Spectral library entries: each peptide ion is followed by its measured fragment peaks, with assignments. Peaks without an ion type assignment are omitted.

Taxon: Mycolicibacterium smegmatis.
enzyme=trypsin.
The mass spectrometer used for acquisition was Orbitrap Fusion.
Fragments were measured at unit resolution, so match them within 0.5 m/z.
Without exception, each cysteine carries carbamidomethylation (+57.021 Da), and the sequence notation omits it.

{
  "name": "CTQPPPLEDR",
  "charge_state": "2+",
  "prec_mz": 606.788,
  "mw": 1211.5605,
  "masses": [133.1, 175.2, 244.1, 262.1, 290.2, 363.7, 372.1, 390.2, 412.3, 597.9, 629.3, 726.4, 727.4, 806.5, 823.4, 824.3, 934.4],
  "heights": [0.09, 0.27, 0.19, 0.15, 0.13, 0.18, 0.25, 0.14, 0.32, 0.06, 0.21, 0.21, 0.06, 0.06, 1.00, 0.29, 0.08],
  "ion": ["a(1)", "y(1)", "b(2)-18", "b(2)", "y(2)", "y(6)(2+)", "b(3)-18", "b(3)", "y(7)(2+)", "parent-18(2+)", "y(5)", "y(6)", "y(6)+i", "y(7)-17", "y(7)", "y(7)+i", "y(8)-17"]
}
Match confidence: confident

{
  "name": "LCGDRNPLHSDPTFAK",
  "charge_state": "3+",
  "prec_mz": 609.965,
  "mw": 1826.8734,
  "masses": [120.2, 129.1, 147.2, 200.2, 218.1, 355.2, 358.9, 407.3, 451.6, 466.4, 563.3, 633.5, 716.3, 732.4, 858.3, 902.6, 926.6, 927.6],
  "heights": [0.11, 0.49, 0.19, 0.12, 0.20, 1.00, 0.18, 0.10, 0.14, 0.11, 0.34, 0.42, 0.23, 0.24, 0.11, 0.16, 0.34, 0.13],
  "ion": ["immonium F", "y(1)-18", "y(1)", "y(2)-18", "y(2)", "b(9)(3+)", "b(6)(2+)", "b(7)(2+)", "y(8)(2+)", "y(4)", "y(5)", "b(11)(2+)", "b(6)", "b(13)(2+)", "y(15)(2+)", "y(8)", "b(8)", "b(8)+i"]
}
Match confidence: confident

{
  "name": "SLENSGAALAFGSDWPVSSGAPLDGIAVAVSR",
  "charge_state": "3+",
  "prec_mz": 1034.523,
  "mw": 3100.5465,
  "masses": [159.1, 173.1, 175.2, 201.1, 262.2, 330.1, 432.3, 513.2, 531.3, 584.4, 602.4, 603.4, 730.4, 772.5, 773.6, 798.5, 887.5, 888.6, 1000.6, 1097.7, 1098.7, 1168.7, 1225.8, 1312.7],
  "heights": [0.36, 0.20, 0.21, 0.16, 0.15, 0.16, 0.26, 0.15, 0.13, 0.12, 0.35, 0.15, 0.12, 0.39, 0.16, 0.19, 0.20, 0.14, 0.16, 1.00, 0.57, 0.14, 0.20, 0.15],
  "ion": ["immonium W", "a(2)", "y(1)", "b(2)", "y(2)", "b(3)", "y(4)", "b(5)-18", "b(5) or y(5)", "y(6)-18", "y(6)", "y(6)+i", "b(8)", "y(8)", "y(8)+i", "y(17)(2+)", "y(9)", "y(9)+i", "y(10)", "y(11)", "y(11)+i", "y(12)", "y(13)", "y(14)"]
}
Match confidence: confident

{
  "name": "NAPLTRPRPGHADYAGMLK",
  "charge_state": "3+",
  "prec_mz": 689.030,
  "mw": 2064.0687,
  "masses": [129.2, 136.1, 147.1, 158.1, 186.2, 242.2, 260.1, 283.2, 327.2, 391.1, 448.2, 531.1, 559.2, 599.5, 692.6, 774.1, 797.2, 838.2, 903.7, 940.8, 960.2],
  "heights": [0.29, 0.06, 0.47, 0.17, 0.06, 0.06, 0.15, 0.04, 0.05, 0.04, 0.04, 0.09, 0.11, 0.10, 0.53, 0.06, 0.06, 1.00, 0.80, 0.18, 0.16],
  "ion": ["y(1)-18", "immonium Y", "y(1)", "a(2)", "b(2)", "y(2)-18", "y(2)", "b(3)", "b(6)(2+)", "y(3)", "y(4)", "b(10)(2+)", "b(16)(3+)", "b(11)(2+)", "b(13)(2+)", "b(14)(2+)", "y(7)", "b(16)(2+)", "b(17)(2+)", "y(17)(2+)", "b(18)(2+)"]
}
Match confidence: confident